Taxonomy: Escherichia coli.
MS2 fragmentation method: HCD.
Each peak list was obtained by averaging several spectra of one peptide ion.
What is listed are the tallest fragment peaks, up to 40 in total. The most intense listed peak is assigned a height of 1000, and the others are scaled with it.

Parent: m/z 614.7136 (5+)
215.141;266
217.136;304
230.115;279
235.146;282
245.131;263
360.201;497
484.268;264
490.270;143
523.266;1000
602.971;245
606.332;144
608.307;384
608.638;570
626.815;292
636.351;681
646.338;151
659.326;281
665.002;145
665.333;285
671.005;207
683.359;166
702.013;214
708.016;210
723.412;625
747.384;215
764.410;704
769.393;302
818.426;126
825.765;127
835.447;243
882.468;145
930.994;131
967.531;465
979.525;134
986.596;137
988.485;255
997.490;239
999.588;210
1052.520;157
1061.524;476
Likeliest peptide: KPTSDGHVTSLELFAHDGTQIAQLYGQR
Assignment confidence: probable
Modified residues: none; Chemical formula: C134H209N39O44; Explained intensity: 51%; Bond coverage: 9 of 27; Stretches of unproven order: K1-E12, F14-T19, G26-R28
Annotated peaks:
* 230.115 = internal TQ
* 360.201 = y3
* 523.266 = y4
* 626.815 = b12++
* 636.351 = y5
* 665.333 = b19+++
* 683.359 = b13++
* 708.016 = b20+++
* 747.384 = y6-NH3
* 764.410 = y6
* 769.393 = b22+++
* 818.426 = y7-NH3
* 835.447 = y7
* 988.485 = b19-H2O++
* 997.490 = b19++
* 1052.520 = b20-H2O++
* 1061.524 = b20++